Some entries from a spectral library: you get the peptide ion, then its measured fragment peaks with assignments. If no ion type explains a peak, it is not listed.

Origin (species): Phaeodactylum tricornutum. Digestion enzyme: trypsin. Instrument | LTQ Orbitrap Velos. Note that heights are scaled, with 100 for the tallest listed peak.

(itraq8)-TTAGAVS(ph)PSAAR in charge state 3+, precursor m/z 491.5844
112.087 10 Imm-R-NH3
159.103 26 y(3)²⁺
175.118 36 y(1)
251.142 11 y(5)²⁺
285.652 19 y(6)-H3PO4²⁺
335.184 11 y(7)-H3PO4²⁺
399.209 7 y(9)-H3PO4²⁺
404.225 25 y(4)
406.253 10 b(1)
458.926 100 p-H3PO4³⁺
489.290 19 b(2)-H2O
501.278 34 y(5)
507.307 14 b(2)
570.296 22 y(6)-H3PO4
635.359 46 b(4)
669.363 29 y(7)-H3PO4
678.406 14 a(5)
706.397 24 b(5)
740.395 10 y(8)-H3PO4
797.422 21 y(9)-H3PO4
Chance of being right: 99%